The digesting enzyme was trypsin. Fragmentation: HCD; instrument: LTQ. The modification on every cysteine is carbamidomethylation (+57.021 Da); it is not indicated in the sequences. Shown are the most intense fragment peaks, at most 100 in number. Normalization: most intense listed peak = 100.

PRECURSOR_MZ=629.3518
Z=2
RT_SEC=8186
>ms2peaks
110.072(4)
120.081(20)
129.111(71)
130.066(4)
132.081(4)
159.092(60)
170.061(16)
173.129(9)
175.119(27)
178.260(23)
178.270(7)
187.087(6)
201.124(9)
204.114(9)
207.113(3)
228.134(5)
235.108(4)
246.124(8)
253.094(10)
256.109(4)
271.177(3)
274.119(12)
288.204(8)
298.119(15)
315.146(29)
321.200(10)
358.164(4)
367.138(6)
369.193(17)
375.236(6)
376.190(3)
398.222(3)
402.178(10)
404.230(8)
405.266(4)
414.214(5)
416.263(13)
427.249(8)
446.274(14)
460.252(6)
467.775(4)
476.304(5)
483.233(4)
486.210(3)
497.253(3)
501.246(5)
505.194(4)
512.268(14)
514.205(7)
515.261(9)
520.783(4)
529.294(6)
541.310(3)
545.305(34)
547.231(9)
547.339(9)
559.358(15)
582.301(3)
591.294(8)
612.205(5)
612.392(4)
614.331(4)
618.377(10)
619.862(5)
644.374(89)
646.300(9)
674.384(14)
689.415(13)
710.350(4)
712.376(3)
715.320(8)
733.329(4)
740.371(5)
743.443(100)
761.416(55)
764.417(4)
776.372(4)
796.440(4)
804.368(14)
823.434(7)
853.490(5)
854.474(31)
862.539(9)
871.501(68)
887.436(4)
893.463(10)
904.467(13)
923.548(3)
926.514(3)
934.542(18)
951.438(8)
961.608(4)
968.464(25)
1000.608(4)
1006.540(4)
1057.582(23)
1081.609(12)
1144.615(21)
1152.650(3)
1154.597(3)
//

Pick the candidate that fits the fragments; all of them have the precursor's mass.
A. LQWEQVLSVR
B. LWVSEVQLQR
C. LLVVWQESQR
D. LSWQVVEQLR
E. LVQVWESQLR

D

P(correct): 99%
Peak labels:
y(1) 175.119
y(2) 288.204
y(3) 416.263
y(4) 545.305
y(5) 644.374
y(6) 743.443
y(7) 871.501
y(8) 1057.582
y(8)²⁺ 529.294
y(9) 1144.615
b(2) 201.124
b(4) 515.261
b(5) 614.331
y(2)-NH3 271.177
y(7)-H2O 853.490
y(7)-NH3 854.474
y(7)-H2O²⁺ 427.249
y(8)-NH3²⁺ 520.783
b(3)-H2O 369.193
b(4)-H2O 497.253
a(2) 173.129
int(QV) 228.134
int(SW-CO) 246.124
int(SW-H2O) 256.109
int(SW) 274.119
int(WQ) 315.146
int(SWQ) 402.178
int(WQV) 414.214
int(SWQV) 501.246
imm. W 159.092